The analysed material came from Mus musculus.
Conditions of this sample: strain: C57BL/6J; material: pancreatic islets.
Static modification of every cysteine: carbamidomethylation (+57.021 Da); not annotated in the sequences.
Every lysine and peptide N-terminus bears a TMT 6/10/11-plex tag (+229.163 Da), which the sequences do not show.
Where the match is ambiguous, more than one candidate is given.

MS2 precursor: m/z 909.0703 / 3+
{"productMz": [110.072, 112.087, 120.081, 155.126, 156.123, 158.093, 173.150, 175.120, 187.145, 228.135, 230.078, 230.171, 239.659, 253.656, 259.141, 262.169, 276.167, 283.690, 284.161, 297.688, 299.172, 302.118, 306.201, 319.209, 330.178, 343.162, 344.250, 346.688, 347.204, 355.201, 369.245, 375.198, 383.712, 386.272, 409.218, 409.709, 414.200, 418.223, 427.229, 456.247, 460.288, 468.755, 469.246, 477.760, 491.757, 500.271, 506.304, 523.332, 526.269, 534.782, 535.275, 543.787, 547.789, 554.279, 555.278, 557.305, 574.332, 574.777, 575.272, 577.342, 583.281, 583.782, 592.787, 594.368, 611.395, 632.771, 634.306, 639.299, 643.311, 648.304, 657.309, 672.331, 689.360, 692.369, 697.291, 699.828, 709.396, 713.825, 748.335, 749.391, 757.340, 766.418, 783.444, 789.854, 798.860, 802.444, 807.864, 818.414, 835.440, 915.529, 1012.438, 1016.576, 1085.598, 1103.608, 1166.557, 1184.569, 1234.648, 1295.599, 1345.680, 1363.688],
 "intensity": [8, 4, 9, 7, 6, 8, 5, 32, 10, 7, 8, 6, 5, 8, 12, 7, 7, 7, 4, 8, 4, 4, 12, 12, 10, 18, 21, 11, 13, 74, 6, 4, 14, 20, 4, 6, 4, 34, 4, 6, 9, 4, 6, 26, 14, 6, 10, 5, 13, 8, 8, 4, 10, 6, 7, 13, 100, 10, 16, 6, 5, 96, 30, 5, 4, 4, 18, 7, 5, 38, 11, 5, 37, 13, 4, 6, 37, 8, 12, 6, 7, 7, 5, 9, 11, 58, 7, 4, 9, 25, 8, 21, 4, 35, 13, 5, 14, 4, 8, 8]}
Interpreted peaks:
* 110.072 = imm H
* 112.087 = imm R-NH3
* 120.081 = imm F
* 158.093 = y1-NH3
* 175.120 = y1
* 228.135 = internal NL
* 230.078 = internal DN
* 230.171 = intact tag
* 253.656 = b2-NH3(2+)
* 259.141 = y2-NH3
* 262.169 = b2(2+)
* 276.167 = y2
* 297.688 = b3(2+)
* 299.172 = internal NLA
* 330.178 = y3-NH3
* 343.162 = internal LDN
* 346.688 = b4-NH3(2+)
* 347.204 = y3
* 355.201 = b4(2+)
* 375.198 = b5-NH3(2+)
* 383.712 = b5(2+)
* 386.272 = b1
* 414.200 = internal DNLA
* 418.223 = b6-H3PO4(2+)
* 456.247 = internal ILDN
* 460.288 = y4
* 491.757 = b7-H3PO4(2+)
* 506.304 = b2-NH3
* 523.332 = b2
* 557.305 = y5-NH3
* 574.332 = y5
* 577.342 = b3-NH3
* 594.368 = b3
* 632.771 = b9-H3PO4(2+)
* 672.331 = y6-NH3
* 689.360 = y6
* 692.369 = b4-NH3
* 697.291 = b10-H3PO4(2+)
* 709.396 = b4
* 749.391 = b5-NH3
* 766.418 = b5
* 802.444 = y7
* 835.440 = b6-H3PO4
* 915.529 = y8
* 1016.576 = y9
* 1085.598 = y10-H2O
* 1103.608 = y10
* 1234.648 = y11
* 1345.680 = y12-H2O
* 1363.688 = y12
Sequence: RHADGS(ph)FS(ph)DEMSTILDNLATR (confidence 0.85); or RHADGS(ph)FSDEMS(ph)TILDNLATR (confidence 0.10)
Monoisotopic mass: 2724.1819 Da; Error: +2.6 ppm; Bonds covered: 17 of 20; Taxon: Mus musculus; Order not fixed by the main ion series: S6-D9